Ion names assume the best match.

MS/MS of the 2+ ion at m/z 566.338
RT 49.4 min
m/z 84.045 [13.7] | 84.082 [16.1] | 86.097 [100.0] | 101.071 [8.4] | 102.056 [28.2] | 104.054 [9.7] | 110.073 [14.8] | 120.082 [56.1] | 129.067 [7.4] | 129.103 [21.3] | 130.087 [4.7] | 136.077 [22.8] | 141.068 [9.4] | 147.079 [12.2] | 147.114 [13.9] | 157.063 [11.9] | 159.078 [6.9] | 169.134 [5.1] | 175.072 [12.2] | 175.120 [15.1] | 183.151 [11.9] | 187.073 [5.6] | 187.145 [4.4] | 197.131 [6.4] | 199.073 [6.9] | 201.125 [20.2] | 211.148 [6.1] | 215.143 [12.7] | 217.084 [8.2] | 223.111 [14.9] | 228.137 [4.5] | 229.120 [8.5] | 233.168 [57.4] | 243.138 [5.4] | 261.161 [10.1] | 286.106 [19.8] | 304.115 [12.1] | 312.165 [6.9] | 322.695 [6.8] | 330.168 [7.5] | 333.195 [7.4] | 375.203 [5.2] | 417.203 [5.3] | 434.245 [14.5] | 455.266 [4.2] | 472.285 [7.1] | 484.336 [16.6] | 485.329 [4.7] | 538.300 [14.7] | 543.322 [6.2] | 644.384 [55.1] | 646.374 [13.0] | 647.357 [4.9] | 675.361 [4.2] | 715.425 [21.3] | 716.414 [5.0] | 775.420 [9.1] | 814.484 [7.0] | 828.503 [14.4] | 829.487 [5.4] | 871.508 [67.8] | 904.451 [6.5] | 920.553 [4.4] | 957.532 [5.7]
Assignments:
m/z 86.097: imm. L/I
m/z 871.508: y9
m/z 233.168: a2
m/z 120.082: imm. F
m/z 644.384: y6
m/z 201.125: TV internal
m/z 175.120: y1
m/z 261.161: b2
m/z 472.285: y4
m/z 814.484: y8
m/z 322.695: y6²⁺
m/z 543.322: y5
m/z 957.532: b10
m/z 375.203: b4
m/z 228.137: IGG internal
m/z 455.266: y4-NH3
ID: FIGGITAPTVR (confident, 99%)
Calculated monoisotopic mass: 1130.6448 Da
Matched intensity: 46%
Cleavages seen: 7 of 10
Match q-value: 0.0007
Protein's organism: Homo sapiens
Precursor neutral mass: 1130.661 Da

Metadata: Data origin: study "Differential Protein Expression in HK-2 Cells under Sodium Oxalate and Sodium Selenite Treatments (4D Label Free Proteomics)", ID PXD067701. The origin of the sample is Homo sapiens. The sample: strain: HK-2; material: cells. Protein cleavage by trypsin. Precursors were fragmented using HCD; instrument: Q Exactive.